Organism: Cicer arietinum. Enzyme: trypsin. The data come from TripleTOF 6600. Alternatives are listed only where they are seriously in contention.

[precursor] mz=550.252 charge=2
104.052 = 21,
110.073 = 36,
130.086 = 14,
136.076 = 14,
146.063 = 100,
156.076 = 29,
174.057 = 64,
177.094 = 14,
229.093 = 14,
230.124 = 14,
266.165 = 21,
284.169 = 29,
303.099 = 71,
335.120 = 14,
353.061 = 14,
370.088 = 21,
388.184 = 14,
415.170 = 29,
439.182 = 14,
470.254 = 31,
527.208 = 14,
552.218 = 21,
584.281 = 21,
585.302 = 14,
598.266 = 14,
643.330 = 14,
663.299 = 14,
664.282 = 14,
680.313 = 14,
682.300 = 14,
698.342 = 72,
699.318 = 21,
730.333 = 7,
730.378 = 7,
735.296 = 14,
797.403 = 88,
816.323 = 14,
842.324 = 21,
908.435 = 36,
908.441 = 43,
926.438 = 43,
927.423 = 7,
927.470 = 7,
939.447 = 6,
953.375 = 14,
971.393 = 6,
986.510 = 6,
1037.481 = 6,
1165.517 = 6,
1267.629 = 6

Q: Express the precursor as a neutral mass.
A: Using (m/z − 1.00728) × 2, the mass is 1098.489 Da.

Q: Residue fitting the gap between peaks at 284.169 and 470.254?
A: Between the peaks lies a gap of 186.085, matching tryptophan (W), for which the residue mass is 186.079.

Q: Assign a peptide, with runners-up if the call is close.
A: [Acetyl]-MEVNNWHK
Match confidence: high

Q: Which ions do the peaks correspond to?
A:
104.052	imm M
110.073	imm H
130.086	y1-NH3+
146.063	a1+
174.057	b1+
229.093	NN internal
284.169	y2+
303.099	b2+
415.170	NNW internal
470.254	y3+
584.281	y4+
698.342	y5+
797.403	y6+
816.323	b6+
908.435	y7-H2O+
926.438	y7+
953.375	b7+

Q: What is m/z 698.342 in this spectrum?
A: The ion at m/z 698.342 is y5+, corresponding to the last 5 residues (NNWHK), charge 1+.

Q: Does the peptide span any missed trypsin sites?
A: There are none.

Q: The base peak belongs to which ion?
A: That peak, m/z 146.063, is a1+: the first residue (M), charge 1+, minus CO.

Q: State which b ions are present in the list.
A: b1, b2, b6 and b7.